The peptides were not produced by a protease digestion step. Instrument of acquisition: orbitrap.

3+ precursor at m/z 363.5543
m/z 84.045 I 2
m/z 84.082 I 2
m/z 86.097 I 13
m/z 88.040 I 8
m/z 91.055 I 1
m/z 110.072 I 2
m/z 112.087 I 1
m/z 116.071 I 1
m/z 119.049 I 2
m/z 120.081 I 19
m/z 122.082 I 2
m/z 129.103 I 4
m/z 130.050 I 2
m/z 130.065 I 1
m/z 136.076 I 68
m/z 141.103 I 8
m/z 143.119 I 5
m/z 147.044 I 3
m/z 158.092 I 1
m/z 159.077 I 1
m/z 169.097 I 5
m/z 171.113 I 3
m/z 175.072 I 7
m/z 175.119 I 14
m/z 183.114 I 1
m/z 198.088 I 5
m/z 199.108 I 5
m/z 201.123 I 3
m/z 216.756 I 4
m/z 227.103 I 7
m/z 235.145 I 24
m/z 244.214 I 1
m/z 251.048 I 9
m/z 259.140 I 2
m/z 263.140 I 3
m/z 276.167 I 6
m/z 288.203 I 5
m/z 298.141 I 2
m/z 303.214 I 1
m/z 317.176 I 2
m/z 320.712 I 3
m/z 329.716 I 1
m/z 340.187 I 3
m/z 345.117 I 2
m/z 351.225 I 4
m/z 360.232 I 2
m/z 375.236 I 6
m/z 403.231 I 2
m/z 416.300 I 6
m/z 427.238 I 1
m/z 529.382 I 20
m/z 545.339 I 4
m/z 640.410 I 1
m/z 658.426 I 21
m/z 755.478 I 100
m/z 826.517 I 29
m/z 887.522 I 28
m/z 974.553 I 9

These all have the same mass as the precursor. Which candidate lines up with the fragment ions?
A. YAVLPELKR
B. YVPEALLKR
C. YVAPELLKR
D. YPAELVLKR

The answer is C. b and y ions matched to peaks: 5 for A, 6 for B, 9 for C and 3 for D.

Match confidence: high
Identified fragments:
m/z 84.045: E-H2O immonium
m/z 84.082: K-NH3 immonium
m/z 86.097: L/I immonium
m/z 112.087: R-NH3 immonium
m/z 136.076: Y immonium
m/z 141.103: internal-AP-CO
m/z 143.119: internal-VA-CO
m/z 158.092: y1-NH3
m/z 169.097: internal-AP
m/z 171.113: internal-VA
m/z 175.119: y1
m/z 199.108: internal-PE-CO
m/z 227.103: internal-PE
m/z 235.145: a2
m/z 263.140: b2
m/z 298.141: internal-APE
m/z 303.214: y2
m/z 320.712: y5-H2O++
m/z 329.716: y5++
m/z 340.187: internal-PEL
m/z 416.300: y3
m/z 529.382: y4
m/z 640.410: y5-H2O
m/z 658.426: y5
m/z 755.478: y6
m/z 826.517: y7
Another precursor seems to contribute: DSWRGLVTR (3+, m/z 363.87): y2 276.167, y3 375.236, y5 545.339, y7 887.522, y8 974.553